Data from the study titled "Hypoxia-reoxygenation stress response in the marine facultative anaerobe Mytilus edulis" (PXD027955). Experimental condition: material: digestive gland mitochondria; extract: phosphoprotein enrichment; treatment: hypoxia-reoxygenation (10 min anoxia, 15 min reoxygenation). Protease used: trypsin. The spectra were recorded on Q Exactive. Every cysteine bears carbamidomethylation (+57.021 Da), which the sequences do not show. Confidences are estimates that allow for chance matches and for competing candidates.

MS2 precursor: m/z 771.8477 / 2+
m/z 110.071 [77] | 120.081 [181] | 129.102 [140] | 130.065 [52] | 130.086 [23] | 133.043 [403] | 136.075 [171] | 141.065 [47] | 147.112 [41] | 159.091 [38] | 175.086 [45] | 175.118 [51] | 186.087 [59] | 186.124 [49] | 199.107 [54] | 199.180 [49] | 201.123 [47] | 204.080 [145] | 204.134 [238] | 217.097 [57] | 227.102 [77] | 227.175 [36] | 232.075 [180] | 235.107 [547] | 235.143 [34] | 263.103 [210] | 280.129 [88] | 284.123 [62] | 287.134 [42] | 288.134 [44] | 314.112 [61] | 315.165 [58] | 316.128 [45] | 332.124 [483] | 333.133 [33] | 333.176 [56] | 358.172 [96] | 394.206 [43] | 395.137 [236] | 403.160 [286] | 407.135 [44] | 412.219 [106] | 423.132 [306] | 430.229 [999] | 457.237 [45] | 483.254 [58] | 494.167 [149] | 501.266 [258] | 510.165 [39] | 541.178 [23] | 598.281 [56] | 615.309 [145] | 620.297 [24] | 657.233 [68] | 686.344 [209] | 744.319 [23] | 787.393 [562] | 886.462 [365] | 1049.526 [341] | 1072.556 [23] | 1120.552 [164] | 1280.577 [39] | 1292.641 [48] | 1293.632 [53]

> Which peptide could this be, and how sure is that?
DFCAYVTANAPEGK
Estimated probability: 99%
Close rivals: none

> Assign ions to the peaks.
ion	m/z
Imm-F	120.081
y1-H2O	129.102
y1-NH3	130.086
Imm-C(cam)	133.043
Imm-Y	136.075
y1	147.112
AN internal	186.087
y2-H2O	186.124
PE-CO internal	199.107
VT internal	201.123
CA-CO internal	204.080
y2	204.134
PE internal	227.102
CA internal	232.075
a2	235.107
b2	263.103
PEG internal	284.123
TAN internal	287.134
y3-H2O	315.165
y3	333.176
TANA internal	358.172
a3	395.137
y4-H2O	412.219
b3	423.132
y4	430.229
y5-H2O	483.254
b4	494.167
y5	501.266
y6-NH3	598.281
y6	615.309
b5	657.233
y7	686.344
y8	787.393
y9	886.462
y10	1049.526
y11	1120.552